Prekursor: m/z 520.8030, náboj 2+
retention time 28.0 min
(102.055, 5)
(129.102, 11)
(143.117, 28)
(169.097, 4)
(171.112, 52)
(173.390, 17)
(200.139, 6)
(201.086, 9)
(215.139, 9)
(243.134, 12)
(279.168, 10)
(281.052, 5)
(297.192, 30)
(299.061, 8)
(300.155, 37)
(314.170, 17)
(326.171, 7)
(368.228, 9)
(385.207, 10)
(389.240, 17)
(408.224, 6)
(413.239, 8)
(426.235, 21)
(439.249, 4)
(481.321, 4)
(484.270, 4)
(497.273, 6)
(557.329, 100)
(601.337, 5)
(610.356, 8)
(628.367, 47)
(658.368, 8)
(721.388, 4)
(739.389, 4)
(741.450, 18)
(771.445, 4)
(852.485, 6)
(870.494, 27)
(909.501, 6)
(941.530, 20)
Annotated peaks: 389.240 y3, 557.329 y5, 279.168 y5 2+, 628.367 y6, 741.450 y7, 870.494 y8, 941.530 y9, 171.112 b2, 300.155 b3, 413.239 b4, 909.501 b9, 243.134 y2-H2O, 610.356 y6-H2O, 852.485 y8-H2O, 143.117 a2, 169.097 int. AP, 200.139 int. AK, 201.086 int. AE, 297.192 int. PAK, 314.170 int. AEL, 368.228 int. APAK, 385.207 int. AELA, 426.235 int. PAKE, 102.055 immonium E
Candidate: VAELAPAKEL [near certain]
Modified residues: none; Molecular formula: C47H81N11O15; Calculated mass: 1039.5914 Da; Precursor error: +0.1 ppm; Protein: Glutathione import ATP-binding protein GsiA (gsiA2, A0A0D8FYC1); Protein positions: 232-241; Observed mass: 1039.591 Da; Residues whose order the peaks leave open: P6-A7, K8-E9

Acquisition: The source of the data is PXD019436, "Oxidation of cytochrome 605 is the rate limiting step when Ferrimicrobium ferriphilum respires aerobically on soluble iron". The sample derives from Ferrimicrobium acidiphilum DSM 19497. Experimental condition: run type: fraction series; strain: DSM 19497; material: cells; fraction: basic reverse phase fraction 05. Cleaved with trypsin. Mass spectrometer: Orbitrap Fusion. Fragmentation method: HCD.